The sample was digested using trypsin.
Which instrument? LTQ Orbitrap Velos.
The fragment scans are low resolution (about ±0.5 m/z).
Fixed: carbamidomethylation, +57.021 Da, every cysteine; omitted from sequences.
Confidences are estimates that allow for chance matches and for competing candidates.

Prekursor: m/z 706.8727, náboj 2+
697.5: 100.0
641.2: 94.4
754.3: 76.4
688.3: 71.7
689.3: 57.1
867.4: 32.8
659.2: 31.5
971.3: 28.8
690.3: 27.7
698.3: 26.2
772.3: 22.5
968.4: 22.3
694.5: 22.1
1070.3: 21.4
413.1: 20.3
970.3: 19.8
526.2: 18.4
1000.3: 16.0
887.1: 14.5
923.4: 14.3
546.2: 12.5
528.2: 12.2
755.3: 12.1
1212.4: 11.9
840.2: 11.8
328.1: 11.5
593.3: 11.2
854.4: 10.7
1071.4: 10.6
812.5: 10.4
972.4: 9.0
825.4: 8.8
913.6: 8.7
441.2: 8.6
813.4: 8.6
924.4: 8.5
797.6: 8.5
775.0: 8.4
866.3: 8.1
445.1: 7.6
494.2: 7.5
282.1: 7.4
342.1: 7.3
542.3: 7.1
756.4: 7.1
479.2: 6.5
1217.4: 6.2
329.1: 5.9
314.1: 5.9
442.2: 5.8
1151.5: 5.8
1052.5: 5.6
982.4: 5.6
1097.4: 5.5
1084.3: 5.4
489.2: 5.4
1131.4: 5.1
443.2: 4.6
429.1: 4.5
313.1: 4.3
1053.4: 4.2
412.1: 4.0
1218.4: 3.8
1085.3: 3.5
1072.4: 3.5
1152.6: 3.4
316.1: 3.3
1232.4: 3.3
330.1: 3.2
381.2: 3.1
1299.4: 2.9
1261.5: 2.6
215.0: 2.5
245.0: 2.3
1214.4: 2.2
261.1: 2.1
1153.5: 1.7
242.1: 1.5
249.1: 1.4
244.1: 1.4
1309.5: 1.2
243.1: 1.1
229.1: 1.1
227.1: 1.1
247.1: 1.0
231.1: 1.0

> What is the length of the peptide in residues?
12 residues in total.

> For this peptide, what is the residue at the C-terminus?
Arginine, symbol R.

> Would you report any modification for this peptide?
Yes, this peptide carries a heavy SILAC label on R12.

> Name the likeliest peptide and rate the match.
#1 LSDETLIDIMTR[Label:13C(6)] - 99%

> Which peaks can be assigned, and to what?
mz,ion
282.1,y2
316.1,b3
413.1,y3
445.1,b4
526.2,y4
528.2,b5-H2O
546.2,b5
641.2,y5
659.2,b6
697.5,parent-H2O++
754.3,y6
755.3,y6 isotope
772.3,b7
867.4,y7
968.4,y8
982.4,b9-H2O
1000.3,b9
1097.4,y9
1131.4,b10
1212.4,y10
1232.4,b11
1299.4,y11

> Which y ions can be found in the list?
y2, y3, y4, y5, y6, y7, y8, y9, y10 and y11.

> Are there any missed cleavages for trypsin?
No, none.